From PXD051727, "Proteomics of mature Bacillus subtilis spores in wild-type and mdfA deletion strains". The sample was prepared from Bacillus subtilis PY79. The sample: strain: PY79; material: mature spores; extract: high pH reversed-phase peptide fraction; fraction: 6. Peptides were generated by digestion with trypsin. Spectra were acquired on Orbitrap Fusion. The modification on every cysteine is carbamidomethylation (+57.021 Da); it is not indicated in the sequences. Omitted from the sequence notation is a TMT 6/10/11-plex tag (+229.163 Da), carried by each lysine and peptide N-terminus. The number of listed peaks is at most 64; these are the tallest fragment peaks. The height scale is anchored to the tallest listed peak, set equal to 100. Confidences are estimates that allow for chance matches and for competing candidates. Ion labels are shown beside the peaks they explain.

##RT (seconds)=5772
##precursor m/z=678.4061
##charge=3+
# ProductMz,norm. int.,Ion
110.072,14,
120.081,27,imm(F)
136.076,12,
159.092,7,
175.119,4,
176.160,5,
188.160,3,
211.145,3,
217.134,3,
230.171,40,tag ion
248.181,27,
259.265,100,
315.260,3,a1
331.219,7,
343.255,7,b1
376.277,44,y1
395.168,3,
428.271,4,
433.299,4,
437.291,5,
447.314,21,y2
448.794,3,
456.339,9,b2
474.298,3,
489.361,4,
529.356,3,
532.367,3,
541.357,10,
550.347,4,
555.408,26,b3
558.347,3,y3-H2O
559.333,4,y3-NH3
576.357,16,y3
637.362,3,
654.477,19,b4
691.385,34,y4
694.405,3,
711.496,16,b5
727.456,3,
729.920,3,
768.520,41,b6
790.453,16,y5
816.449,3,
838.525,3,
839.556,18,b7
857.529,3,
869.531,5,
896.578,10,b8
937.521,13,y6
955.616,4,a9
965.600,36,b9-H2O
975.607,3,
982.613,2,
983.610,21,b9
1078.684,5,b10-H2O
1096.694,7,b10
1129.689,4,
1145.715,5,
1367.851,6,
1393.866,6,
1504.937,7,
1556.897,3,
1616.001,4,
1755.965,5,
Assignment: LLVVGGAGSLFVDEAK (confidence 0.99)
Modifications: only the fixed ones | Elemental formula: C88[13C]8H159N19[15N]2O26 | Theoretical neutral mass: 2032.1974 Da | Share of listed intensity explained: 60% | Cleavages seen: 15 of 15 | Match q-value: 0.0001 | Protein match: Uncharacterized protein YwnB (ywnB, P71037) | Location: 96-111 | Species: Bacillus subtilis | Measured neutral mass: 2032.196 Da | Residues whose order the peaks leave open: none